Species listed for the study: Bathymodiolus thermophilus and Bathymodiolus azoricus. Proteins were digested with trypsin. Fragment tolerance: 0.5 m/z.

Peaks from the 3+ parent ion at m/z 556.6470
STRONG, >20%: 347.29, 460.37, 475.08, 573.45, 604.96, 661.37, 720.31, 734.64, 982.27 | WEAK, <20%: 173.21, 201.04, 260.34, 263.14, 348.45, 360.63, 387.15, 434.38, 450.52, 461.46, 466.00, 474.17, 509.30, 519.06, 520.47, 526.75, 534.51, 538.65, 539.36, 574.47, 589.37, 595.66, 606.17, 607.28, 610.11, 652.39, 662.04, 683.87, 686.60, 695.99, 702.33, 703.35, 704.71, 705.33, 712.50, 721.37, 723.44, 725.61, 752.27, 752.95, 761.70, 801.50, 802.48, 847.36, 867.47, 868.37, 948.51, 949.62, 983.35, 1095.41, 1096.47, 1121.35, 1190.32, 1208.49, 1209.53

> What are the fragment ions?
y2 (260.34); y3 (347.29); y4 (460.37); y5 (573.45); y6 (686.60); y7 (801.50); y8 (948.51); y8 2+ (475.08); y13 2+ (734.64); b2 (201.04); b4 (387.15); b6 (607.28); b7 (720.31); b7 2+ (360.63); b8 (867.47); b8 2+ (434.38); b9 (982.27); b10 (1095.41); b11 (1208.49); b11 2+ (604.96); b12 2+ (661.37); b13 2+ (704.71); b14 2+ (761.70); y13-H2O 2+ (725.61); b6-H2O (589.37); b7-H2O (702.33); b10-H2O 2+ (539.36); b12-H2O 2+ (652.39); b13-H2O 2+ (695.99); b14-H2O 2+ (752.27); a2 (173.21); y4 isotope (461.46); y5 isotope (574.47); b7-H2O isotope (703.35); b7 isotope (721.37); y7 isotope (802.48); y8 isotope (949.62); b9 isotope (983.35); b10 isotope (1096.47); b11 isotope (1209.53)

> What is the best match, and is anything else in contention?
TVGEYGIFDLILSIK, 0.99

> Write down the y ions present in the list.
y2, y3, y4, y5, y6, y7, y8 and y13.

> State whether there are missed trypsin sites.
Missed sites: 0.

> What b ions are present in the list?
b2, b4, b6, b7, b8, b9, b10, b11, b12, b13 and b14.